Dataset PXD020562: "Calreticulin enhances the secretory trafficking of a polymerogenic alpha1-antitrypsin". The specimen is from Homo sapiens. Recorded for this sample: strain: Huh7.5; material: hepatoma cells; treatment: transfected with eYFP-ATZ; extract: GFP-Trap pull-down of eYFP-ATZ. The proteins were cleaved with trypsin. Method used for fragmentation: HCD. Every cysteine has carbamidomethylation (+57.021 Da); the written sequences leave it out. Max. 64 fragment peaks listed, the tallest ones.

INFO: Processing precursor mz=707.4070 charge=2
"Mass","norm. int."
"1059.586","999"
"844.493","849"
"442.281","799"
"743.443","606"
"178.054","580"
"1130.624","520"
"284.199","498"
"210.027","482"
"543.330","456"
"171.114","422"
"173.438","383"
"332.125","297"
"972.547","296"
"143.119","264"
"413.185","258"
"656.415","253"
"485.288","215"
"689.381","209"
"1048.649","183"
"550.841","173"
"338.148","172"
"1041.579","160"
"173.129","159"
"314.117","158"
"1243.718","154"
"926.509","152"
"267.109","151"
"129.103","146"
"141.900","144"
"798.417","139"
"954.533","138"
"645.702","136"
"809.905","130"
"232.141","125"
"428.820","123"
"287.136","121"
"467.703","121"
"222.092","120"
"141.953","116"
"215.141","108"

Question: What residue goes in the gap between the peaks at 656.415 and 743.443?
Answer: The separation is 87.028, consistent with serine (S) at residue mass 87.032.

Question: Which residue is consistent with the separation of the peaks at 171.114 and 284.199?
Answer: A gap of 113.085 fits leucine or isoleucine (L/I), residue mass 113.084.

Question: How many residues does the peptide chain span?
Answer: A total of 14 residues.

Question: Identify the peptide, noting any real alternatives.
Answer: AVLASQTSLTPLGR (0.99)

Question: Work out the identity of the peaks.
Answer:
- y10, 1059.59
- y8, 844.49
- y4, 442.28
- y7, 743.44
- y11, 1130.62
- b3, 284.20
- y5, 543.33
- b2, 171.11
- b10, 972.55
- a2, 143.12
- y6, 656.42
- y10-H2O, 1041.58
- y12, 1243.72
- b10-H2O, 954.53
- y2, 232.14
- internal ASQ, 287.14
- internal LT, 215.14

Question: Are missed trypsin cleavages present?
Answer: Zero.